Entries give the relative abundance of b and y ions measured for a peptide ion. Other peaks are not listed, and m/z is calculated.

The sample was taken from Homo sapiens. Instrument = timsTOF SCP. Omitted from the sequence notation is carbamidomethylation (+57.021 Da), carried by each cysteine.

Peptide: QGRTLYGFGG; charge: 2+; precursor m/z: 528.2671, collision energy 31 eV
280.129 5 y_3
337.151 42 y_4
342.188 52 b_3
443.236 40 b_4
556.320 59 b_5
719.383 49 b_6
776.405 100 b_7
870.447 41 y_8
923.473 20 b_8
927.468 65 y_9

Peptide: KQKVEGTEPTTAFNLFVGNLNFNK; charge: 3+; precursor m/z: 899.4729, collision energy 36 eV
261.156 15 y_2
375.201 12 y_6^2+
408.224 25 y_3
450.743 18 b_8^2+
499.269 21 b_9^2+
522.267 23 y_4
526.780 15 y_9^2+
549.793 22 b_10^2+
600.317 16 b_11^2+
613.367 10 b_5
635.351 13 y_5
635.836 12 b_12^2+
640.343 21 y_11^2+
670.388 6 b_6
709.370 22 b_13^2+
713.878 12 y_12^2+
749.394 6 y_6
749.396 16 y_13^2+
766.391 18 b_14^2+
771.436 13 b_7
806.416 33 y_7
822.933 37 b_15^2+
896.467 12 b_16^2+
898.970 16 y_16^2+
900.479 100 b_8
905.484 49 y_8
946.002 26 b_17^2+
974.512 19 b_18^2+
1052.552 15 y_9
1088.076 18 b_20^2+
1098.579 11 b_10
1165.636 12 y_10
1199.627 13 b_11
1218.632 13 b_22^2+
1220.629 13 y_22^2+
1270.664 11 b_12
1275.653 12 b_23^2+
1279.679 16 y_11
1417.732 5 b_13

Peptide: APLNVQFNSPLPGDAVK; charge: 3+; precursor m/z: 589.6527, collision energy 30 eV
398.732 43 y_8^2+
489.267 32 y_5
495.293 23 b_5
586.320 100 y_6
623.351 52 b_6
699.404 42 y_7
770.420 42 b_7
796.456 22 y_8
883.488 18 y_9
884.462 4 b_8
971.495 32 b_9
997.531 28 y_10

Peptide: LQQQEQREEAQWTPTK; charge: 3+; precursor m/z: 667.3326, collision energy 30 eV
248.160 51 y_2
345.213 37 y_3
370.208 37 b_3
380.703 76 y_6^2+
446.261 29 y_4
498.267 40 b_4
620.799 71 b_10^2+
623.315 100 y_10^2+
627.310 35 b_5
632.340 69 y_5
684.829 56 b_11^2+
687.344 90 y_11^2+
751.865 53 y_12^2+
755.368 45 b_6
760.399 57 y_6
815.895 74 y_13^2+
831.436 47 y_7
879.924 74 y_14^2+
911.469 35 b_7
943.953 63 y_15^2+
1089.521 31 y_9

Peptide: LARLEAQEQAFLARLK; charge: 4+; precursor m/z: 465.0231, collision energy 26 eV
300.713 75 y_5^2+
374.247 39 y_6^2+
487.335 58 y_4
538.317 100 y_9^2+
583.356 40 b_5
600.419 63 y_5
654.393 17 b_6
747.488 35 y_6
782.452 47 b_7
818.525 76 y_7
946.583 20 y_8

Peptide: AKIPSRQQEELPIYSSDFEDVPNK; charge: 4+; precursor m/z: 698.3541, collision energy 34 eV
358.208 100 y_3
410.276 67 b_4
584.309 99 b_10^2+
701.346 71 y_6
848.415 86 y_7

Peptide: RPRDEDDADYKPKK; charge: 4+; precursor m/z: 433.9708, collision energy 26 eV
275.208 36 y_2
372.261 17 y_3
385.183 56 b_6^2+
425.245 37 y_7^2+
442.696 87 b_7^2+
478.215 48 b_8^2+
482.759 4 y_8^2+
500.355 35 y_4
525.289 33 b_4
535.729 100 b_9^2+
617.260 40 b_10^2+
663.419 52 y_5
778.446 53 y_6

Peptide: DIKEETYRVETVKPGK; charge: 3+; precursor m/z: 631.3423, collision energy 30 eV
301.187 46 y_3
315.203 52 y_6^2+
486.256 74 b_4
518.259 68 b_8^2+
588.840 76 y_10^2+
615.298 32 b_5
629.398 46 y_6
639.364 100 y_11^2+
703.886 68 y_12^2+
768.407 72 y_13^2+
832.454 61 y_14^2+
1406.764 21 y_12

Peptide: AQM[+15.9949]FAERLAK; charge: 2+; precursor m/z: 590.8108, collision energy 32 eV
331.234 62 y_3
347.138 36 b_3
487.335 28 y_4
494.207 22 b_4
616.378 38 y_5
687.415 100 y_6
694.286 68 b_6
834.483 97 y_7
850.388 22 b_7
981.519 60 y_8

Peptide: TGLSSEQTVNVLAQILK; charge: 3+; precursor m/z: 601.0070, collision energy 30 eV
501.340 53 y_4
572.377 100 y_5
685.461 83 y_6
703.326 43 b_7
784.529 33 y_7
804.373 80 b_8
898.572 22 y_8
903.442 56 b_9
997.640 81 y_9
1017.485 53 b_10

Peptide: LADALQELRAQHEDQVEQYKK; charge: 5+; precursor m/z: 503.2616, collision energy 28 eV
275.208 55 y_2
300.155 89 b_3
371.193 28 b_4
397.724 33 y_6^2+
438.271 73 y_3
461.753 47 y_7^2+
519.267 51 y_8^2+
566.330 100 y_4
583.788 39 y_9^2+
652.318 81 y_10^2+
695.372 29 y_5
716.347 49 y_11^2+
738.384 56 b_13^2+
794.441 31 y_6
829.916 44 y_13^2+
859.926 51 b_15^2+
886.458 62 y_14^2+
922.499 39 y_7
950.979 5 y_15^2+
1015.008 53 y_16^2+
1037.526 31 y_8
1071.551 47 y_17^2+
1166.569 32 y_9

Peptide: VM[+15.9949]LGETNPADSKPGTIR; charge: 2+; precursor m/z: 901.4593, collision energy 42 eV
360.195 79 b_3
543.325 100 y_5
546.259 56 b_5
647.307 41 b_6
671.420 46 y_6
758.452 50 y_7
761.350 45 b_7
1041.569 92 y_10
1044.467 60 b_10
1155.612 47 y_11
1256.659 7 y_12
1442.723 18 y_14